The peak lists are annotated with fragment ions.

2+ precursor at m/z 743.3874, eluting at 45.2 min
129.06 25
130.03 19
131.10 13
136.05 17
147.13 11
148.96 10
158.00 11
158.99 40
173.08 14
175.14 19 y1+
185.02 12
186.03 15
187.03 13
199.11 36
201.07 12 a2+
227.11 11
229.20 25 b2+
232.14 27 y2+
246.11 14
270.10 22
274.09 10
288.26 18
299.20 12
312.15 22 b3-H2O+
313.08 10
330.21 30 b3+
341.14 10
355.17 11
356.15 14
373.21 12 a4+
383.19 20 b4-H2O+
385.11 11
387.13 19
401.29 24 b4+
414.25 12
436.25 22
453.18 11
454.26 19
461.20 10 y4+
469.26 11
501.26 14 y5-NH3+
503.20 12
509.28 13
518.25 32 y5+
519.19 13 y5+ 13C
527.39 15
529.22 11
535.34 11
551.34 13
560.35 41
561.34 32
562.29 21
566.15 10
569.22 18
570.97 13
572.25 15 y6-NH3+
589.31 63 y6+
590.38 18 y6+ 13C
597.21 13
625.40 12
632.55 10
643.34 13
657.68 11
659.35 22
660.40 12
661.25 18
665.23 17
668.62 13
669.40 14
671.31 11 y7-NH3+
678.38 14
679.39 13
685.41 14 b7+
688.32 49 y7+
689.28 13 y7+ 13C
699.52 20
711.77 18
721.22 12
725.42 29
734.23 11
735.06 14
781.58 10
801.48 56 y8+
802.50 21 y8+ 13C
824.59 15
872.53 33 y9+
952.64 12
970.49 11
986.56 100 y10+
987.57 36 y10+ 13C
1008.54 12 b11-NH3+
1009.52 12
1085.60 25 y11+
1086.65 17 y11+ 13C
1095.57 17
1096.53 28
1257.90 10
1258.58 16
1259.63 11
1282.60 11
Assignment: IDTAVNALVAGNDGR, firm, 99%
Mods: none; Calculated mass: 1484.7583 Da; Bond coverage: 12 of 14; From protein: MRP protein, putative (Tb11.01.3600, Q383A7); Residues: 258-272; Species: Trypanosoma brucei; Neutral mass: 1484.760 Da

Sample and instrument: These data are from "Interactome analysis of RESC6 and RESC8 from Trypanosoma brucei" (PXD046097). The sample was prepared from Trypanosoma brucei. Sample conditions: strain: procyclic form 29-13; material: mitochondrial extract; extract: streptavidin pulldown of biotinylated proteins; genotype: RESC6-TurboID, RESC14 RNAi. For digestion, trypsin was used. Recorded with HCD fragmentation (instrument: Orbitrap Fusion Lumos). Low-resolution MS/MS; allow 0.5 m/z on fragment masses.